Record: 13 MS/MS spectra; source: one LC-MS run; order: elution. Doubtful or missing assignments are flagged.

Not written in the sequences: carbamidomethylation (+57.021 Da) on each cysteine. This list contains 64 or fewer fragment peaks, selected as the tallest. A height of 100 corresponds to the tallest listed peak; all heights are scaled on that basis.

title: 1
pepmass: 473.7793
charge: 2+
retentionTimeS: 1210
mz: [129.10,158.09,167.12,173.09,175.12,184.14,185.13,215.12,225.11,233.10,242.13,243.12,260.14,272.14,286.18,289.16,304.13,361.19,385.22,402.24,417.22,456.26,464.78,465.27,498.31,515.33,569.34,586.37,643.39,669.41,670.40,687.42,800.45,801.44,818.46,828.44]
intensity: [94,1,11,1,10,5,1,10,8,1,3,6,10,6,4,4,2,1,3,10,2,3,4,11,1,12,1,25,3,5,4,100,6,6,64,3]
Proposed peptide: not identified

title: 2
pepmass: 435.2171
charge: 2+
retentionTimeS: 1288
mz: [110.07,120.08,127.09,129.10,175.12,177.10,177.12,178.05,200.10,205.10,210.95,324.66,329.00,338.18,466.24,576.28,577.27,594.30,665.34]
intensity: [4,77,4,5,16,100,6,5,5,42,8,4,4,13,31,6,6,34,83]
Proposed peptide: GFAQQYR (95%)
Explained intensity: 91% | Bond coverage: 5 of 6
Annotation:
* 120.08 = F immonium
* 175.12 = y1
* 177.10 = a2
* 200.10 = internal AQ
* 205.10 = b2
* 324.66 = y5-NH3(2+)
* 338.18 = y2
* 466.24 = y3
* 577.27 = y4-NH3
* 594.30 = y4
* 665.34 = y5

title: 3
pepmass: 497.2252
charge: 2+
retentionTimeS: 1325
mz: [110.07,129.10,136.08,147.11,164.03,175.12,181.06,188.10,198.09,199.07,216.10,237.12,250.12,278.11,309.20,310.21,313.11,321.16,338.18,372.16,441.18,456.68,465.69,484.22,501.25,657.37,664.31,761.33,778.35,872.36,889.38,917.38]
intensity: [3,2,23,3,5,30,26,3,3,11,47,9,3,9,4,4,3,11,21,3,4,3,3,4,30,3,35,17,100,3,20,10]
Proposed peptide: SQNYYYR (95%)
Explained intensity: 82% | Bond coverage: 5 of 6
Annotation:
* 136.08 = Y immonium
* 175.12 = y1
* 188.10 = a2
* 198.09 = b2-H2O
* 199.07 = b2-NH3
* 216.10 = b2
* 250.12 = internal NY-CO
* 278.11 = internal NY
* 313.11 = b3-NH3
* 321.16 = y2-NH3
* 338.18 = y2
* 441.18 = internal NYY
* 484.22 = y3-NH3
* 501.25 = y3
* 664.31 = y4
* 761.33 = y5-NH3
* 778.35 = y5
* 889.38 = y6-NH3

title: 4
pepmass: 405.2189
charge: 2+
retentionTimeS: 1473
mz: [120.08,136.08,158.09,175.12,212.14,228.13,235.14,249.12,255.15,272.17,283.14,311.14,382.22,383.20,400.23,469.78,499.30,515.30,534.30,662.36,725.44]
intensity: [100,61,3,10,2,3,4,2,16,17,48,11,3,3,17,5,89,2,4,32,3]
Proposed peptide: not identified

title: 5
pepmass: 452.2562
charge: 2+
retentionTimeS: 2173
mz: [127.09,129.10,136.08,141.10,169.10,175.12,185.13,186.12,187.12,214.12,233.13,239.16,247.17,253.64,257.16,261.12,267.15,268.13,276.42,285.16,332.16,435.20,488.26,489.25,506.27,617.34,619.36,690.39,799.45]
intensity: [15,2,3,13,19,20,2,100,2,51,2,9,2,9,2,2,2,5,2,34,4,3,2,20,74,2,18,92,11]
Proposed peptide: NVAIPYAR (70%)
Annotation:
* 136.08 = Y immonium
* 175.12 = y1
* 185.13 = internal AI
* 186.12 = a2
* 214.12 = b2
* 233.13 = internal PY-CO
* 253.64 = y4(2+)
* 257.16 = a3
* 261.12 = internal PY
* 267.15 = b3-H2O
* 268.13 = b3-NH3
* 285.16 = b3
* 332.16 = internal PYA
* 488.26 = y4-H2O
* 489.25 = y4-NH3
* 506.27 = y4
* 619.36 = y5
* 690.39 = y6

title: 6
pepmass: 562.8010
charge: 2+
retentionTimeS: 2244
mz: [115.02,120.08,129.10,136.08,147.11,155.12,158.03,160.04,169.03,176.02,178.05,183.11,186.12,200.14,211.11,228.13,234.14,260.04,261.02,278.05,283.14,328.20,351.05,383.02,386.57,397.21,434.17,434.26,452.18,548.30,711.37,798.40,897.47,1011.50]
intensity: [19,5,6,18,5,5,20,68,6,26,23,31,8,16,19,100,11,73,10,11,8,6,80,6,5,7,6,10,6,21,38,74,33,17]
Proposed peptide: LNVSYNSISK (99%)
Explained intensity: 47% | Bond coverage: 8 of 9
Annotation:
* 129.10 = y1-H2O
* 136.08 = Y immonium
* 147.11 = y1
* 200.14 = a2
* 211.11 = b2-NH3
* 228.13 = b2
* 234.14 = y2
* 397.21 = b4-NH3
* 434.26 = y4
* 548.30 = y5
* 711.37 = y6
* 798.40 = y7
* 897.47 = y8
* 1011.50 = y9

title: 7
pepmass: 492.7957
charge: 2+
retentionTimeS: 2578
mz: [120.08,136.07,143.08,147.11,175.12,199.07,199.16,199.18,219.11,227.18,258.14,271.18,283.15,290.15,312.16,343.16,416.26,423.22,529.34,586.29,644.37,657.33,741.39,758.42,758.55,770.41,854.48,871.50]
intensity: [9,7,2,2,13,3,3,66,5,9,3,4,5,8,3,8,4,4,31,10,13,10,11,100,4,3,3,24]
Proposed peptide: IINDLQLR (95%)
Explained intensity: 77% | Bond coverage: 6 of 7
Annotation:
* 175.12 = y1
* 199.18 = a2
* 227.18 = b2
* 271.18 = y2-NH3
* 343.16 = internal IND
* 416.26 = y3
* 529.34 = y4
* 644.37 = y5
* 741.39 = y6-NH3
* 758.42 = y6
* 871.50 = y7

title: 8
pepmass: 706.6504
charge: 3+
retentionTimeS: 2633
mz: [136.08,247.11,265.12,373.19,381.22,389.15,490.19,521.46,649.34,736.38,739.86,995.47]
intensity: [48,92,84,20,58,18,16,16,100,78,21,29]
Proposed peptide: EYNTDQMLQMQSPGNPHK (60%)
Annotation:
* 136.08 = Y immonium
* 265.12 = a2
* 373.19 = internal QML
* 381.22 = y3
* 389.15 = b3-H2O
* 490.19 = b4-H2O
* 649.34 = y6
* 736.38 = y7
* 995.47 = y9

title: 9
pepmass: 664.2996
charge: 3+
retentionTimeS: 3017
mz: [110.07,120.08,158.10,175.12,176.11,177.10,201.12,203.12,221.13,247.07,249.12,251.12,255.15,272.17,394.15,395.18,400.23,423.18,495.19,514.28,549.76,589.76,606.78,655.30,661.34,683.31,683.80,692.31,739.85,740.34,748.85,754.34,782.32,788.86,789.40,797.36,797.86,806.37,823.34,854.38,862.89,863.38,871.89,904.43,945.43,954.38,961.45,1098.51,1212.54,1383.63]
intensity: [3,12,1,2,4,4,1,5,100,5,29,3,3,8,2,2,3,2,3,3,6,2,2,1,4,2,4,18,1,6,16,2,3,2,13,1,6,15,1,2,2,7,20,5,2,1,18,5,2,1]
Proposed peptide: not identified

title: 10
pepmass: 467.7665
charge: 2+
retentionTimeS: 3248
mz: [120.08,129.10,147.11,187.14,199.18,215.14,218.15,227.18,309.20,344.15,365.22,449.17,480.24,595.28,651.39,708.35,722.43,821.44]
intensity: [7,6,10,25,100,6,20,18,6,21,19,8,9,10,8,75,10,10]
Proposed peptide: IILDDFAK (99%)
Explained intensity: 85% | Bond coverage: 7 of 7
Annotation:
* 120.08 = F immonium
* 129.10 = y1-H2O
* 147.11 = y1
* 199.18 = a2
* 218.15 = y2
* 227.18 = b2
* 344.15 = internal LDD
* 365.22 = y3
* 449.17 = internal DDFA
* 480.24 = y4
* 595.28 = y5
* 708.35 = y6
* 821.44 = y7

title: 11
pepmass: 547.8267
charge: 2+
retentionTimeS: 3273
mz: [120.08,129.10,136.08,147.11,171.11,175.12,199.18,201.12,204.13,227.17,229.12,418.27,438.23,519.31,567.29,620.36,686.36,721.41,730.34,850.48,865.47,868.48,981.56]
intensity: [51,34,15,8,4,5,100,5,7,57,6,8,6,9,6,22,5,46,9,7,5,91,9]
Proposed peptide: ILFTTTGLTK (99%)
Explained intensity: 85% | Bond coverage: 7 of 9
Annotation:
* 120.08 = F immonium
* 129.10 = y1-H2O
* 147.11 = y1
* 171.11 = internal GL
* 199.18 = a2
* 227.17 = b2
* 418.27 = y4
* 519.31 = y5
* 620.36 = y6
* 721.41 = y7
* 868.48 = y8
* 981.56 = y9

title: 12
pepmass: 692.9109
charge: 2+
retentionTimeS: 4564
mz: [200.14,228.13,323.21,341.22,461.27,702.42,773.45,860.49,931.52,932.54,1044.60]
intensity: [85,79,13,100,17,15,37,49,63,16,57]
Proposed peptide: NLLLASAAAVAAATK (99%)
Explained intensity: 97% | Bond coverage: 7 of 14
Annotation:
* 200.14 = a2
* 228.13 = b2
* 323.21 = b3-H2O
* 341.22 = b3
* 461.27 = y5
* 702.42 = y8
* 773.45 = y9
* 860.49 = y10
* 931.52 = y11
* 1044.60 = y12

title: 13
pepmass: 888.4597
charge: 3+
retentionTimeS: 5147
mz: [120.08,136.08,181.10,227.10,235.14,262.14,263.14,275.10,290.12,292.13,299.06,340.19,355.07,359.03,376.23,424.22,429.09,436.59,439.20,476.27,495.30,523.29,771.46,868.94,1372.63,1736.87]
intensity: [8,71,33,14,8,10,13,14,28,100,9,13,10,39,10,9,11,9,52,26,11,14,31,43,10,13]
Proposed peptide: YQFIYVLPELSTDADHPVVTIDK (90%)
Explained intensity: 72% | Bond coverage: 6 of 22
Annotation:
* 120.08 = F immonium
* 136.08 = Y immonium
* 227.10 = internal PE
* 235.14 = internal YV-CO
* 262.14 = y2
* 263.14 = internal YV
* 275.10 = b2-NH3
* 292.13 = b2
* 340.19 = internal LPE
* 424.22 = internal FIY
* 439.20 = b3
* 476.27 = y4
* 523.29 = internal FIYV
* 771.46 = y7
* 868.94 = y16(2+)
* 1736.87 = y16

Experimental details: The protein sample was treated with trypsin for digestion. Instrument of acquisition: Q Exactive Plus.